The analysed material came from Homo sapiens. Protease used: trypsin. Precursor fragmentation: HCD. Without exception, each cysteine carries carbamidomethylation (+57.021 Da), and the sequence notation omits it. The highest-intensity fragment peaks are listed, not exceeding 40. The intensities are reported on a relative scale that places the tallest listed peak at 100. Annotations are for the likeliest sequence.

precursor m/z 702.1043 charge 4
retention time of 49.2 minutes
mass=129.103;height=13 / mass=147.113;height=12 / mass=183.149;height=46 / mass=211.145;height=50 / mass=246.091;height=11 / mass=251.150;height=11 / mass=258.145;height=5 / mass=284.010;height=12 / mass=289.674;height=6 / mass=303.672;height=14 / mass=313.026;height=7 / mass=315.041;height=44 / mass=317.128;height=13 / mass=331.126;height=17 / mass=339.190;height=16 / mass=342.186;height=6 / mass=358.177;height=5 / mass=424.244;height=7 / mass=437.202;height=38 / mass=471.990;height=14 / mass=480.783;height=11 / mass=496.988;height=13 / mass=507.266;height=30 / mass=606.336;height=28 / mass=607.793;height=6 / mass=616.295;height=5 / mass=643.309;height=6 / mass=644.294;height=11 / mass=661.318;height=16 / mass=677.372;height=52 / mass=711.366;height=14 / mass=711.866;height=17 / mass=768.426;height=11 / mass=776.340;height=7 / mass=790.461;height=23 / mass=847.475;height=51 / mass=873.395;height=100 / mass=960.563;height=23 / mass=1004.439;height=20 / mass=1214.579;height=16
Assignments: 147.113 = y1, 661.318 = y5, 776.340 = y6, 873.395 = y7, 437.202 = y7 2+, 1004.439 = y8, 1214.579 = y10, 607.793 = y10 2+, 251.150 = b2, 507.266 = b4, 606.336 = b5, 303.672 = b5 2+, 677.372 = b6, 339.190 = b6 2+, 790.461 = b7, 847.475 = b8, 424.244 = b8 2+, 960.563 = b9, 480.783 = b9 2+, 711.366 = b13 2+, 129.103 = y1-H2O, 258.145 = y2-H2O, 643.309 = y5-H2O, 644.294 = y5-NH3, 183.149 = internal-PL-CO, 211.145 = internal-PL, 246.091 = internal-NM, 317.128 = internal-NMA, 331.126 = internal-SEN, 342.186 = internal-PLM, 711.866 = b13 2+ M+1
Best candidate: HIQQVALGISENMAVPLMPDQQEEK
How sure: 99%
Modified residues: none
Mass error: +1.6 ppm
Explained intensity: 86%
Cleavages seen: 14 of 24
Protein match: Kinesin-like protein KIF6 (KIF6, Q6ZMV9)
Protein's organism: Homo sapiens
Order taken from the database: H1-I2, S10-M13, A14-V15, P16-L17, Q21-E24